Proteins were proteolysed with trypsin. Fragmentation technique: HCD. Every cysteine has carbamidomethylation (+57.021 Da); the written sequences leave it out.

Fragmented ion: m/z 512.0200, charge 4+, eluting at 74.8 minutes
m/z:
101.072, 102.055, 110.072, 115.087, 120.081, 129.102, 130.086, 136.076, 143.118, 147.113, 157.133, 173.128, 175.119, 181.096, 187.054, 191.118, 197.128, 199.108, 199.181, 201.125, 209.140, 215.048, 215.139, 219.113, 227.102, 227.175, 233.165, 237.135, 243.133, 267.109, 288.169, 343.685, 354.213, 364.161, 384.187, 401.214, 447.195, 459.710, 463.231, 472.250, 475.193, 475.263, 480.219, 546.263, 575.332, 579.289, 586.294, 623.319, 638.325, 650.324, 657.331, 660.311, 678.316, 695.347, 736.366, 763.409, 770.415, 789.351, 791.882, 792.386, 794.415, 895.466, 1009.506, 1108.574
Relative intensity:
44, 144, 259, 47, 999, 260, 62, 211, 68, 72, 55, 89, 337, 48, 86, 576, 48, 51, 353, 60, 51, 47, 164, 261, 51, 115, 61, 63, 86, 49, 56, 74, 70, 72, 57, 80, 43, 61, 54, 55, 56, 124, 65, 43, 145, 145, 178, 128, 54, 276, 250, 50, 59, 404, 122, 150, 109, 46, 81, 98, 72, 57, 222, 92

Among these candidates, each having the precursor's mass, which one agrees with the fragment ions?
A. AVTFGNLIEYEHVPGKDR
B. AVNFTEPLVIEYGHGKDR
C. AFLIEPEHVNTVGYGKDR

The answer is C, AFLIEPEHVNTVGYGKDR. Match counts for b and y ions: 3 for A, 2 for B and 11 for C.

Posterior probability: 90%
Fragment ions: 175.119 [y1+], 475.263 [y4+], 638.325 [y5+], 695.347 [y6+], 794.415 [y7+], 895.466 [y8+], 1009.506 [y9+], 1108.574 [y10+], 623.319 [y11++], 736.366 [y13++], 219.113 [b2+], 401.214 [y3-NH3+], 678.316 [y6-NH3+], 791.882 [y14-H2O++], 191.118 [a2+], 173.128 [TV-CO internal], 199.108 [EP-CO internal], 199.181 [LI-CO internal], 201.125 [TV internal], 209.140 [HV-CO internal], 215.139 [IE-CO internal], 227.102 [EP internal], 227.175 [LI internal], 237.135 [HV internal], 243.133 [IE internal], 267.109 [EH internal], 364.161 [PEH internal], 463.231 [PEHV internal], 480.219 [EHVN internal], 102.055 [immonium E], 110.072 [immonium H], 120.081 [immonium F], 136.076 [immonium Y], 792.386 [y14-H2O++ iso1]